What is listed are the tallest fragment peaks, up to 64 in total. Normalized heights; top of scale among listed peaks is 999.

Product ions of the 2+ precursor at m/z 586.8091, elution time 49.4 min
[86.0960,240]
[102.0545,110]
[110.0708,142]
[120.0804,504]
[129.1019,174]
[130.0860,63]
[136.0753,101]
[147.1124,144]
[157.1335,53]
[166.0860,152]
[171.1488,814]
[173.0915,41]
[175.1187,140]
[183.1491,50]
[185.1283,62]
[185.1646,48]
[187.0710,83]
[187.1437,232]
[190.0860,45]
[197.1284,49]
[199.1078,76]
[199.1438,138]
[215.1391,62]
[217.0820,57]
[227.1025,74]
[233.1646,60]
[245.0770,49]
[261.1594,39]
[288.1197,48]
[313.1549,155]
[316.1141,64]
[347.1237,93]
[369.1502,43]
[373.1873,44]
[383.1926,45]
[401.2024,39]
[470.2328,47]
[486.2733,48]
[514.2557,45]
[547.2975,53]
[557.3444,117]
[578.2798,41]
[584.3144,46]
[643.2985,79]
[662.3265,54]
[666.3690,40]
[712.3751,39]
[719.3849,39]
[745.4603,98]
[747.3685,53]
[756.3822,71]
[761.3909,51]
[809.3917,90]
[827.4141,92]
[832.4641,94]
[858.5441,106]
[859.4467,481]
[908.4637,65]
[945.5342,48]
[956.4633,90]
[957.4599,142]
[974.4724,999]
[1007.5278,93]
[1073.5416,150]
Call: VVDNRYLFF
Match probability: 0.99
PTMs: none
Chemical formula: C57H81N13O14
Monoisotopic mass: 1171.6026 Da
Precursor mass error: +0.9 ppm
Matched intensity: 53%
Bond coverage: 6 of 8
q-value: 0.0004
Neutral mass: 1171.604 Da
What each peak is:
[86.0960,240] = imm(L/I)
[102.0545,110] = ?
[110.0708,142] = ?
[120.0804,504] = imm(F)
[129.1019,174] = ?
[130.0860,63] = ?
[136.0753,101] = imm(Y)
[147.1124,144] = ?
[157.1335,53] = ?
[166.0860,152] = y1
[171.1488,814] = a2
[173.0915,41] = ?
[175.1187,140] = ?
[183.1491,50] = ?
[185.1283,62] = ?
[185.1646,48] = ?
[187.0710,83] = ?
[187.1437,232] = ?
[190.0860,45] = ?
[197.1284,49] = ?
[199.1078,76] = ?
[199.1438,138] = b2
[215.1391,62] = ?
[217.0820,57] = ?
[227.1025,74] = ?
[233.1646,60] = internal LF-CO
[245.0770,49] = ?
[261.1594,39] = internal LF
[288.1197,48] = ?
[313.1549,155] = y2
[316.1141,64] = ?
[347.1237,93] = ?
[369.1502,43] = ?
[373.1873,44] = ?
[383.1926,45] = ?
[401.2024,39] = ?
[470.2328,47] = ?
[486.2733,48] = ?
[514.2557,45] = ?
[547.2975,53] = internal NRYL
[557.3444,117] = ?
[578.2798,41] = ?
[584.3144,46] = b5
[643.2985,79] = ?
[662.3265,54] = ?
[666.3690,40] = ?
[712.3751,39] = ?
[719.3849,39] = ?
[745.4603,98] = ?
[747.3685,53] = ?
[756.3822,71] = ?
[761.3909,51] = ?
[809.3917,90] = ?
[827.4141,92] = ?
[832.4641,94] = ?
[858.5441,106] = ?
[859.4467,481] = y6
[908.4637,65] = ?
[945.5342,48] = ?
[956.4633,90] = y7-H2O
[957.4599,142] = ?
[974.4724,999] = y7
[1007.5278,93] = b8
[1073.5416,150] = y8

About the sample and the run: Source species: Prevotella intermedia ATCC 25611 = DSM 20706. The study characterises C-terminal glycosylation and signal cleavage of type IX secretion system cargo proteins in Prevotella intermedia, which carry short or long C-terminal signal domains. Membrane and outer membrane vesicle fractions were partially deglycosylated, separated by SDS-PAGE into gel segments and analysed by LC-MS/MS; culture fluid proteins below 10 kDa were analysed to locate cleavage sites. The protease used was trypsin. Instrument: Orbitrap Fusion Lumos.